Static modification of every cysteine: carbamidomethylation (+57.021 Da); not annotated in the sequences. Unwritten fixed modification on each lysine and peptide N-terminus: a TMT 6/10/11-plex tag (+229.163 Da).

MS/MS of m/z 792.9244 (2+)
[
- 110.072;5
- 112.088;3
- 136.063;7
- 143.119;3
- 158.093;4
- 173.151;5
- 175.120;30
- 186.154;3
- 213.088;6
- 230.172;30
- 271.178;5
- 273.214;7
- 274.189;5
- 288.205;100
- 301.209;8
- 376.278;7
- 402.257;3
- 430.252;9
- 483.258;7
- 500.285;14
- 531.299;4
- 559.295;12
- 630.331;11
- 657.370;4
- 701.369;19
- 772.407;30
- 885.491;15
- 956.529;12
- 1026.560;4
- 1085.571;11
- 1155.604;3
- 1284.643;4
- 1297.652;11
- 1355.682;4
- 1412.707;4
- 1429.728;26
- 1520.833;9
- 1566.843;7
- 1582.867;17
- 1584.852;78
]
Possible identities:
- AEEAAALAEPDIR (confident, 99%)
Modifications: only the fixed ones
Molecular formula: C65[13C]4H114N17[15N]O24
Calculated mass: 1583.8358 Da
Intensity explained: 80%
Bond coverage: 11 of 12
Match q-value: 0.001
Taxon: Cupriavidus necator
Measured neutral mass: 1583.834 Da
Residues whose order the peaks leave open: P10-D11
Peak annotations: 112.09 (imm R-NH3); 158.09 (y1-NH3); 175.12 (y1); 213.09 (internal PD); 230.17 (cleaved tag); 271.18 (y2-NH3); 273.21 (a1); 288.21 (y2); 301.21 (b1); 402.26 (a2); 430.25 (b2); 483.26 (y4-NH3); 500.29 (y4); 531.30 (a3); 559.30 (b3); 630.33 (b4); 701.37 (b5); 772.41 (b6); 885.49 (b7); 956.53 (b8); 1026.56 (y10); 1085.57 (b9); 1155.60 (y11); 1284.64 (y12); 1297.65 (b11); 1584.85 (prec)

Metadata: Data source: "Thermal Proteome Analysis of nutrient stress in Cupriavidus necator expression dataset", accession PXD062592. The sample was taken from Cupriavidus necator H16. The sample: strain: H16; material: cells. Proteins were proteolysed with trypsin. For these measurements the instrument was Q Exactive. The peak lists were processed by MaxQuant, which moves fragments of known charge to their 1+ m/z.